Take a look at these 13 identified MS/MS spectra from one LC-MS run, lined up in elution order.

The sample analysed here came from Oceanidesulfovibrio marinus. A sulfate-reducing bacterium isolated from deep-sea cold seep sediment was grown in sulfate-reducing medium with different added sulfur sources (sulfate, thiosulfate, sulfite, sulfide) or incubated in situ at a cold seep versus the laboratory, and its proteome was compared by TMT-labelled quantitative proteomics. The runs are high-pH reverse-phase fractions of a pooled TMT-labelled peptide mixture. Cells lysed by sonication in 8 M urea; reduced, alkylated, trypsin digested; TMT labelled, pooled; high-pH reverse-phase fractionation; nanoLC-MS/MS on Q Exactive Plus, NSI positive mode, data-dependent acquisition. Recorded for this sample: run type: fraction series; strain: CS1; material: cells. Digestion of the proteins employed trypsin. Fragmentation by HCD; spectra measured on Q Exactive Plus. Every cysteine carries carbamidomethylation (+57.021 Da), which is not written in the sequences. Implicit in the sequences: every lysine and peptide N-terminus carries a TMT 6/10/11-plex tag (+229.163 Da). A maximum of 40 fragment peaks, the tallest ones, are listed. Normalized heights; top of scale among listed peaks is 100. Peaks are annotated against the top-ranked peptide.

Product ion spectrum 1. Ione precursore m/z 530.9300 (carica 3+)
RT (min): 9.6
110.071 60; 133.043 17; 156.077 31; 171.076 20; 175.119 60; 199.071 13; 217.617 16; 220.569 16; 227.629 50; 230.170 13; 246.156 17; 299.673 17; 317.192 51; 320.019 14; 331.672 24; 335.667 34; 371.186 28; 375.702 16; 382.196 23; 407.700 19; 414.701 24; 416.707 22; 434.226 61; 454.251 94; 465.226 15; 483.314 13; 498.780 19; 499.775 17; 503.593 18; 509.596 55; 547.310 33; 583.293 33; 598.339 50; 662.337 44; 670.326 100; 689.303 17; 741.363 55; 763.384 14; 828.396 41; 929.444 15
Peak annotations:
y6	670.326
y4	454.251
b2	434.226
imm. H	110.071
y1	175.119
y7	741.363
parent-CH4SO+++	509.596
y3	317.192
b4-CH4SO	598.339
y4++	227.629
b4	662.337
y8	828.396
y6++	335.667
y5	583.293
b3	547.310
y7++	371.186
y8++	414.701
y2	246.156
y9	929.444
y9++	465.226
b5	763.384
intact tag	230.170
b3-CH4SO	483.314
Candidate: GM[Oxidation]LDTSASEHAAR, confident, 99%

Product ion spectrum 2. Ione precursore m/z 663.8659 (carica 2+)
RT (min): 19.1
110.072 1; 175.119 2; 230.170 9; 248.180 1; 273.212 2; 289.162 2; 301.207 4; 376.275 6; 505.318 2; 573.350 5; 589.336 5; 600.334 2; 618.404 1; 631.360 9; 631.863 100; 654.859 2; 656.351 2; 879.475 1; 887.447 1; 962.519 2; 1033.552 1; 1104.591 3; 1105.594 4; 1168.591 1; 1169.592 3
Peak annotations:
parent-CH4SO++	631.863
intact tag	230.170
y1	376.275
b1	301.207
parent-H2O++	654.859
y2	505.318
a1	273.212
y6-CH4SO	962.519
y3	618.404
b6-CH4SO	887.447
y5	879.475
Candidate: AM[Oxidation]CTLEK, fairly confident, 90%

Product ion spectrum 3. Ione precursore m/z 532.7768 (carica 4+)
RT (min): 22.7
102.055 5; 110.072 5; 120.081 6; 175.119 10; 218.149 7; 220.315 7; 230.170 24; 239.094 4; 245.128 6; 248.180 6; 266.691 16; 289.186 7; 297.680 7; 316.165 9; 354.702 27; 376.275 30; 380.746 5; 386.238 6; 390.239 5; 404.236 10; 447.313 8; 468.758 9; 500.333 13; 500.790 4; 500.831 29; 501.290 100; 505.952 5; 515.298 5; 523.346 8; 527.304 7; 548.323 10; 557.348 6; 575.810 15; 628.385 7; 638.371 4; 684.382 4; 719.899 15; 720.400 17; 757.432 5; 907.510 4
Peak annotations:
y1	376.275
intact tag	230.170
y2	523.346
imm. F	120.081
imm. E	102.055
y3	638.371
Candidate: DEM[Oxidation]KEDNGPDFK, fairly confident, 90%

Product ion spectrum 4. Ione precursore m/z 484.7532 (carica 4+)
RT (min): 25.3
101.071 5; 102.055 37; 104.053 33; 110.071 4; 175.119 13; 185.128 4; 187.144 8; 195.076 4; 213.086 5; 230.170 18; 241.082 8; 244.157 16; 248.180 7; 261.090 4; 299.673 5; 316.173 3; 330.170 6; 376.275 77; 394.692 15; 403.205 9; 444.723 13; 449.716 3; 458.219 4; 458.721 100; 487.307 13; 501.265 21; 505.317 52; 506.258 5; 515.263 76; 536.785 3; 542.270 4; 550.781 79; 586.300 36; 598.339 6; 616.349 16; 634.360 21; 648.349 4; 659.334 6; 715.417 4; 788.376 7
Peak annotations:
b5++	458.721
b7++	550.781
y1	376.275
b6++	515.263
y2	505.317
imm. E	102.055
b8++	586.300
imm. M	104.053
y3	634.360
intact tag	230.170
y2-H2O++	244.157
y3-H2O	616.349
b4++	394.692
y2-H2O	487.307
b4	788.376
b3	659.334
b3++	330.170
imm. Q	101.071
b6-H2O++	506.258
imm. H	110.071
internal-ME	261.090
b7-NH3++	542.270
internal-LA	185.128
b5-H2O++	449.716
Candidate: EYHEQLAAMEEK, confident, 99%

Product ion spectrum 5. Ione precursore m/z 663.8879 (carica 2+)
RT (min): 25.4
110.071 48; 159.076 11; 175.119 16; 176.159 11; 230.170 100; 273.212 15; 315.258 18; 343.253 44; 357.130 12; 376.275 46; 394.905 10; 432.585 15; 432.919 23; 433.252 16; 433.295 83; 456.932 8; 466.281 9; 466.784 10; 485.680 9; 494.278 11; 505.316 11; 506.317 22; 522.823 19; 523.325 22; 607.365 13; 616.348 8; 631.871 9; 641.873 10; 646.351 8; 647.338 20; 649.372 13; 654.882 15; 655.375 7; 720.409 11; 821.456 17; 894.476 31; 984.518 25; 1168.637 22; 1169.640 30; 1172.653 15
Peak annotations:
intact tag	230.170
y2	433.295
y1	376.275
b1	343.253
b6	894.476
y7	984.518
b2	506.317
a1	315.258
y6	821.456
parent-H2O++	654.882
b3	607.365
y4	649.372
y5	720.409
parent-NH3++	655.375
Candidate: LYTATDGK, confident, 99%

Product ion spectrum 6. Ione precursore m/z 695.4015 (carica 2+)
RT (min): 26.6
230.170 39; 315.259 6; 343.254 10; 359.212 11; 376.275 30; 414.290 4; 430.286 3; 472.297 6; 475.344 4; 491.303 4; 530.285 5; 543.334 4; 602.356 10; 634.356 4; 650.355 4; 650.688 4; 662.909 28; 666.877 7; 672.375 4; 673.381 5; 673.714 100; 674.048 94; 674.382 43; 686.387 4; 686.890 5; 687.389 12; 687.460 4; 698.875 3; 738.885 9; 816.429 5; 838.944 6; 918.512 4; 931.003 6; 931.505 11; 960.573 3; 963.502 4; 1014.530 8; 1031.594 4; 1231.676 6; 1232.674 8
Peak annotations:
intact tag	230.170
y1	376.275
b1	359.212
b7	1014.530
b2	472.297
parent-NH3++	686.890
y6	918.512
y7	1031.594
b4	672.375
b3	543.334
y2	491.303
Candidate: ELAENIDK, confident, 99%

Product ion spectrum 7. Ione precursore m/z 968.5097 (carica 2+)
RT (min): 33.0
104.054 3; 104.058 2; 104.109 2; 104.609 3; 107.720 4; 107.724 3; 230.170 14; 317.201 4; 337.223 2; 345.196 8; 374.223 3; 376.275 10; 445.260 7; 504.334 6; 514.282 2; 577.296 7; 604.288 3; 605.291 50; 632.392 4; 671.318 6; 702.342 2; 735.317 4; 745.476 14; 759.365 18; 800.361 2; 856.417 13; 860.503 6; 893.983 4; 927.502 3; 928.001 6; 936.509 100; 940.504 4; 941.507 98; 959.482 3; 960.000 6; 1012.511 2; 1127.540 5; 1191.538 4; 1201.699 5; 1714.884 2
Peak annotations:
parent-CH4SO++	936.509
y4	745.476
intact tag	230.170
y1	376.275
b1	345.196
b4-CH4SO	671.318
y2	504.334
y5	860.503
parent-NH3++	960.000
y8	1201.699
b8-CH4SO	1127.540
b4	735.317
y3	632.392
b8	1191.538
a1	317.201
imm. M	104.054
b7-CH4SO	1012.511
b5-CH4SO	800.361
Candidate: DM[Oxidation]QDELVDLQQK, confident, 99%

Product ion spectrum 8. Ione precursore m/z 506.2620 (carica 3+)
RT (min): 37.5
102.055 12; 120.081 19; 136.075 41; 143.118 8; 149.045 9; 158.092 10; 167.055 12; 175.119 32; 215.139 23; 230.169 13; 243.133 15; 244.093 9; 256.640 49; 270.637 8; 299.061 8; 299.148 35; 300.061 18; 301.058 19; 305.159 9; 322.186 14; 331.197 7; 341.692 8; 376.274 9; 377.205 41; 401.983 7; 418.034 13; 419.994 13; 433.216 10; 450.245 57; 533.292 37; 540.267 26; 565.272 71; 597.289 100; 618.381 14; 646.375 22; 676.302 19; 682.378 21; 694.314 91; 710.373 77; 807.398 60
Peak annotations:
b3	597.289
y5	694.314
b4	710.373
y4	565.272
y6	807.398
y3	450.245
imm. Y	136.075
b1	377.205
b3-CH4SO	533.292
y1	175.119
b2	540.267
internal-LE-CO	215.139
b4-CH4SO	646.375
a4	682.378
imm. F	120.081
y5-H2O	676.302
internal-LE	243.133
y2	322.186
intact tag	230.169
imm. E	102.055
y3-NH3	433.216
y1-NH3	158.092
y2-NH3	305.159
internal-DQ	244.093
Candidate: M[Oxidation]YGILEDQFR, confident, 99%

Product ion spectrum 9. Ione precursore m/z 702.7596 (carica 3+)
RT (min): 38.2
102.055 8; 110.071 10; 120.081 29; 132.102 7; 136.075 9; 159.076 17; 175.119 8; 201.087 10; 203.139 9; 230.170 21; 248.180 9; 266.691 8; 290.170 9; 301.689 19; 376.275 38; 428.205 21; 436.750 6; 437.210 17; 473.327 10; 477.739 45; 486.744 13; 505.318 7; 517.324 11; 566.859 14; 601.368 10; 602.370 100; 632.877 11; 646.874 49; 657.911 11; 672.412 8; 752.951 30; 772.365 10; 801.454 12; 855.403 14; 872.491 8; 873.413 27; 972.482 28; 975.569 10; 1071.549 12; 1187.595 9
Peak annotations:
y3	602.370
b7++	646.874
y1	376.275
b9++	752.951
intact tag	230.170
y3++	301.689
b6++	566.859
b5++	517.324
imm. Y	136.075
imm. E	102.055
y2	505.318
Candidate: VKPYSVCLVPEK, confident, 99%

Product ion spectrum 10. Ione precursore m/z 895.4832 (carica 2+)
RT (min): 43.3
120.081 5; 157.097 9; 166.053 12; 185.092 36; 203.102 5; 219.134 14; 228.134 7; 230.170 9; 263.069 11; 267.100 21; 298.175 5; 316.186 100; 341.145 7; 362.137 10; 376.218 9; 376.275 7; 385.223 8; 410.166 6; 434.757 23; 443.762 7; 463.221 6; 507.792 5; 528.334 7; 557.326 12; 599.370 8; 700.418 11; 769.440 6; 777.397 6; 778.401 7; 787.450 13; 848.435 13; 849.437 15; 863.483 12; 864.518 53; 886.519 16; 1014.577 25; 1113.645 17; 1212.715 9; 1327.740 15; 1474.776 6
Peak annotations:
y3	316.186
internal-PS	185.092
b8	1014.577
b9	1113.645
b7	886.519
b11	1327.740
y2	219.134
b6	787.450
parent-CH4SO++	863.483
b5	700.418
internal-DM[Oxidation]	263.069
internal-VDM[Oxidation]	362.137
internal-PS-CO	157.097
b10	1212.715
intact tag	230.170
b4	599.370
b3	528.334
internal-VQ	228.134
b6-H2O	769.440
y4	463.221
b12	1474.776
y3-H2O	298.175
Candidate: GLQATSVQVVDM[Oxidation]PSL, confident, 99%

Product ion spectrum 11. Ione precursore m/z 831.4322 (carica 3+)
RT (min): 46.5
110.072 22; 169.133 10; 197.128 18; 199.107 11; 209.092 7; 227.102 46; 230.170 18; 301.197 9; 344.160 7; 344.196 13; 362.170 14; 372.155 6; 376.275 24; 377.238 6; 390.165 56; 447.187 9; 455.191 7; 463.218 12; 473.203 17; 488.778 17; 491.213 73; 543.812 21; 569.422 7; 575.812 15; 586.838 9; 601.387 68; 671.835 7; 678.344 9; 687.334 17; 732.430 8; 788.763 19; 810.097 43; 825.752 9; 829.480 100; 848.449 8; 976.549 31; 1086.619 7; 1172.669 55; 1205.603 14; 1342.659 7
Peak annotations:
parent-CH4SO+++	810.097
y1	376.275
imm. H	110.072
y8-CH4SO++	543.812
intact tag	230.170
y8++	575.812
b8	1205.603
parent-NH3+++	825.752
b3	678.344
b5	848.449
b9++	671.835
b9	1342.659
y8-CH4SO	1086.619
b1	377.238
Candidate: FWDVALEDHPGVQM[Oxidation]VM[Oxidation]K, fairly confident, 90%

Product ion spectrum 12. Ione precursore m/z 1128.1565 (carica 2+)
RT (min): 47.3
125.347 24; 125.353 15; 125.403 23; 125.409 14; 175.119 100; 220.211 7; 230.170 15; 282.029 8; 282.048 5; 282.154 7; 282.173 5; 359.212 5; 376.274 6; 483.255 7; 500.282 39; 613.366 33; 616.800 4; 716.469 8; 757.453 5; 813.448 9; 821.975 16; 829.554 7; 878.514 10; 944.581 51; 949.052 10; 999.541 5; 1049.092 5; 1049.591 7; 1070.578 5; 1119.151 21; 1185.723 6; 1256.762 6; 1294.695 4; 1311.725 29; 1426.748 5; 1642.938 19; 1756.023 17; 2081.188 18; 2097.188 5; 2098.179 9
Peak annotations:
y1	175.119
b4	944.581
y4	500.282
y5	613.366
y12	1311.725
parent-H2O++	1119.151
b11	1642.938
b15	2081.188
b12	1756.023
b11++	821.975
intact tag	230.170
y15++	949.052
b12++	878.514
y7	813.448
b2	716.469
b3	829.554
y4-NH3	483.255
b7	1256.762
b6	1185.723
y10	1070.578
y9	999.541
y13	1426.748
b1	359.212
b10++	757.453
y12-NH3	1294.695
Candidate: EKLDQLASVAEIPIDR, confident, 99%

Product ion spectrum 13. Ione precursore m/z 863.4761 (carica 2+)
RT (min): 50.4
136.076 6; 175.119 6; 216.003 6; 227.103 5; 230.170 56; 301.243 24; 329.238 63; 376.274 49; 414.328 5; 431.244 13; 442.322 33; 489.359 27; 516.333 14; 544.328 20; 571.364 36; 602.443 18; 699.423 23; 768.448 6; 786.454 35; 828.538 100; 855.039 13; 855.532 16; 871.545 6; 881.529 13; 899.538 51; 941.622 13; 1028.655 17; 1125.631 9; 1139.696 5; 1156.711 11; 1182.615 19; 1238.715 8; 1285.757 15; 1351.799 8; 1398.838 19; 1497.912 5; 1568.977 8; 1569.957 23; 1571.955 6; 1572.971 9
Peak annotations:
intact tag	230.170
b3	544.328
y10	1182.615
a3	516.333
b2	431.244
y1	175.119
imm. Y	136.076
Candidate: SNIPAISEYIFSR, fairly confident, 90%
Likely co-fragmented peptide: VIEQSLPEILK (2+), giving y1 376.274, b2 442.322, y2 489.359, b3 571.364, y3 602.443, b4 699.423, b5 786.454, y5 828.538, b6 899.538, y6 941.622, y7 1028.655, b8 1125.631, y8 1156.711, b9 1238.715, y9 1285.757, b10 1351.799, y10 1398.838